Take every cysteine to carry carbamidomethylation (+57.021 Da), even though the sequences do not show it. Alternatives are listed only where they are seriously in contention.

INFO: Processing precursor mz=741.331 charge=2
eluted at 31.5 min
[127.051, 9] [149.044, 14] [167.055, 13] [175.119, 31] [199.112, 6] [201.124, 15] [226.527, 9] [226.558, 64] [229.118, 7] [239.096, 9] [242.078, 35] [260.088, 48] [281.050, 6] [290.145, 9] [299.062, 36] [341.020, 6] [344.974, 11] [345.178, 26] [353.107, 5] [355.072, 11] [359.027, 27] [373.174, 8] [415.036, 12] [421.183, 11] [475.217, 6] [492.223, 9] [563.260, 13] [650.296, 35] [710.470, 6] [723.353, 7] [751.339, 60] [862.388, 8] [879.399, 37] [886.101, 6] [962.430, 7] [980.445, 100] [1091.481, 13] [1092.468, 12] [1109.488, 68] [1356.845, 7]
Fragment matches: b2-H2O = 127.051, y1 = 175.119, int DI-CO = 201.124, int DI = 229.118, b3-H2O = 242.078, b3 = 260.088, y2 = 290.145, a4 = 345.178, b4 = 373.174, y3 = 421.183, y4 = 492.223, y5 = 563.260, y6 = 650.296, y7 = 751.339, y8 = 879.399, y9-H2O = 962.430, y9 = 980.445, y10-H2O = 1091.481, y10-NH3 = 1092.468, y10 = 1109.488
Proposed peptides:
  GSDIETQTSAAMDR: 0.99
PTMs: none
Elemental formula: C57H96N18O26S
Calculated monoisotopic mass: 1480.6464 Da
Backbone bonds with an ion: 11 of 13
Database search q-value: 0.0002
Protein match: Transaldolase (FOMPIDRAFT_1025945, S8F8Q4)
Location: 64-77
Residues the ladder does not order: G1-D3

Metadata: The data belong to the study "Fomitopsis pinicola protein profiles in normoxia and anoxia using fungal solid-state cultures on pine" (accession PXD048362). Organism of origin: Fomitopsis pinicola. Enzyme: trypsin. The peptides were measured on Orbitrap Exploris 480.